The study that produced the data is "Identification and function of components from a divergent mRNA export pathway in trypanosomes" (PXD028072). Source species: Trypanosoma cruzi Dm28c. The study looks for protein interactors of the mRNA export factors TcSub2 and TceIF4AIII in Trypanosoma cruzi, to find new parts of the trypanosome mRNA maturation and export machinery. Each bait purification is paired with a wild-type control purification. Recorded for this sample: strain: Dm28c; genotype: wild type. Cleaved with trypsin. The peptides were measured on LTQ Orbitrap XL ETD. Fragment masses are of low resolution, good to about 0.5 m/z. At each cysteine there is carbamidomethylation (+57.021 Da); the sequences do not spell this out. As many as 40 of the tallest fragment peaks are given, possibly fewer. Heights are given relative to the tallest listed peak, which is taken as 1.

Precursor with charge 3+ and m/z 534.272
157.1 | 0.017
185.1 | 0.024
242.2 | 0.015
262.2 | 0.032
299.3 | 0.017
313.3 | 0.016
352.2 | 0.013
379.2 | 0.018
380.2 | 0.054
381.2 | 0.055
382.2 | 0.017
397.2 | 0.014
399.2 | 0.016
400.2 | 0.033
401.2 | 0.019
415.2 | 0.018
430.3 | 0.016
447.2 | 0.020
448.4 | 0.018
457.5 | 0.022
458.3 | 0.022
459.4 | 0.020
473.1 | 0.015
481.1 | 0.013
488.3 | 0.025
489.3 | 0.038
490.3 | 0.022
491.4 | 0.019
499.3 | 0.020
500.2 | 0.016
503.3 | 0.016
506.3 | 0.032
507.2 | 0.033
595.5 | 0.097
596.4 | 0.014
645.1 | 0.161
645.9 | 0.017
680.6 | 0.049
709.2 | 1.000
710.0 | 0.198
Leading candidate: AIGAVDDVNRVNDSR
P(correct): 99%
Could also be: none
Modifications: none
Calculated mass: 1599.7965 Da
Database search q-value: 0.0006
Protein: 60S ribosomal protein L4 (TCDM_04279, V5BH60)
Position in protein: 231-245
Protein's organism: Trypanosoma cruzi
Neutral mass: 1599.794 Da
Identified fragments: 185.1 [b2] | 262.2 [y2] | 499.3 [a6] | 506.3 [b10 2+] | 595.5 [y10 2+] | 645.1 [y11 2+] | 680.6 [y12 2+] | 709.2 [y13 2+]